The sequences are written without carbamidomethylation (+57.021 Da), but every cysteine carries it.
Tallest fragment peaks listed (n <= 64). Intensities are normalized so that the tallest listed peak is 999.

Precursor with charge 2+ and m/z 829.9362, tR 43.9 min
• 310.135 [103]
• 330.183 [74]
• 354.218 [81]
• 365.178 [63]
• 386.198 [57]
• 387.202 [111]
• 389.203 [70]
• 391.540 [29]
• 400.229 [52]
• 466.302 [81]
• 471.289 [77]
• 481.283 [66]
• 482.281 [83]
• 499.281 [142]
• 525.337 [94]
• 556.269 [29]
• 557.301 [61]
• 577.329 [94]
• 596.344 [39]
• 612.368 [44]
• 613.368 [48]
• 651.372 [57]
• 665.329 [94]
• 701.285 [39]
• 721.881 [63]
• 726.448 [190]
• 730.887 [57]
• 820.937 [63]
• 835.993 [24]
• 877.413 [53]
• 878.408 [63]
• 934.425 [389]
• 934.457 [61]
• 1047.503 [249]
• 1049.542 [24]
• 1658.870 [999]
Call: SIQGLILGPDGDKMSK (0.90)
PTMs: none
Formula: C71H123N19O24S
Calculated mass: 1657.8709 Da
Bonds covered: 7 of 15
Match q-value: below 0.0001
Residues whose order the peaks leave open: S1-G4, P9-D10, G11-K13, M14-K16
Matched peaks: y3 (365.18) | b4 (386.20) | a5 (471.29) | b5-H2O (481.28) | b5 (499.28) | b6 (612.37) | y6 (665.33) | p-H2O 2+ (820.94) | y8 (877.41) | y9 (934.43) | y10 (1047.50) | p (1658.87)

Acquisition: Proteolytic enzyme: trypsin.